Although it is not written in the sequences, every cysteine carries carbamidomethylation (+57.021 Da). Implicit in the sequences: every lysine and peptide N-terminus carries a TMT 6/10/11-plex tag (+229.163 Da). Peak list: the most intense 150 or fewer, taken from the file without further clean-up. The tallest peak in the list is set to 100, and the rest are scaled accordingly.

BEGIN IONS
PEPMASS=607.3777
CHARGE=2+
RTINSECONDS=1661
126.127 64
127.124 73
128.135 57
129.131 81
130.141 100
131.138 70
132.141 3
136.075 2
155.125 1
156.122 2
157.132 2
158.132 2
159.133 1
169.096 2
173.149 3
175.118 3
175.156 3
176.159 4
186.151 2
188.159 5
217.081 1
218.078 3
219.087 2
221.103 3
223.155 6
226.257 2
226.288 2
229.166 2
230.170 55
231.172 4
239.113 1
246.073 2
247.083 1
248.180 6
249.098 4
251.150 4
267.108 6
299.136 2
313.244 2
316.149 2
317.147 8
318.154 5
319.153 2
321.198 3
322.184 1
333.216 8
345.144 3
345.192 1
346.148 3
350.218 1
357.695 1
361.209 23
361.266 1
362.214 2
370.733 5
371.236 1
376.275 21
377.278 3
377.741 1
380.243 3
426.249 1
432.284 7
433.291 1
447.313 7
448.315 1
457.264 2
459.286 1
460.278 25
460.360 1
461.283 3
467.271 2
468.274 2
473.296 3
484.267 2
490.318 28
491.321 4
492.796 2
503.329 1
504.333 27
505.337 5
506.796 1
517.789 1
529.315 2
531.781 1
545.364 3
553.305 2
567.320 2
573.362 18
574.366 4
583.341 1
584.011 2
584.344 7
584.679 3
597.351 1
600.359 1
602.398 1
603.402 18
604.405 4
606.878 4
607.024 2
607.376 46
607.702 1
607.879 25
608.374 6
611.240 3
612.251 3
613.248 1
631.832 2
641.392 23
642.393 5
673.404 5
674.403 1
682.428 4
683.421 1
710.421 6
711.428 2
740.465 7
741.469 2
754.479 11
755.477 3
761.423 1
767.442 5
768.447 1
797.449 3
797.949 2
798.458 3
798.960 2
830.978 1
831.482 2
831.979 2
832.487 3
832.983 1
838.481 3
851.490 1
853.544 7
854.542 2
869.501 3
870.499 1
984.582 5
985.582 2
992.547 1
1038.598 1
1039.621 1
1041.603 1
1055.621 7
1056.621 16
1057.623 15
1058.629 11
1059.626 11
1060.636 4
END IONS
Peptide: MVLHGAK, probability 0.99
Modified residues: only the fixed ones
Bond coverage: 6 of 6
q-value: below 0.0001
Taxon: Homo sapiens
Residues the ladder does not order: none
Peaks accounted for:
126.13: tag reporter
127.12: tag reporter
128.14: tag reporter
129.13: tag reporter
130.14: tag reporter
131.14: tag reporter
132.14: tag reporter iso1
230.17: whole tag
231.17: whole tag iso1
321.20: y_4 2+
333.22: a_1
350.22: int. VLH
361.21: b_1
362.21: b_1 iso1
376.28: y_1
377.28: y_1 iso1
377.74: y_5 2+
432.28: a_2
433.29: a_2 iso1
447.31: y_2
448.32: y_2 iso1
460.28: b_2
461.28: b_2 iso1
504.33: y_3
505.34: y_3 iso1
545.36: a_3
573.36: b_3
574.37: b_3 iso1
607.38: p 2+
607.88: p 2+ iso1
641.39: y_4
642.39: y_4 iso1
682.43: a_4
710.42: b_4
711.43: b_4 iso1
754.48: y_5
755.48: y_5 iso1
767.44: b_5
768.45: b_5 iso1
838.48: b_6
853.54: y_6
854.54: y_6 iso1

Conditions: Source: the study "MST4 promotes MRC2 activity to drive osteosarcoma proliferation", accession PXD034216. Organism(s): Homo sapiens. Recorded for this sample: strain: SaOS-2; material: osteosarcoma cells; tmt mix: MST4 overexpression and empty vector control, three replicates each. Proteolysis: trypsin. Acquired on Orbitrap Fusion with HCD.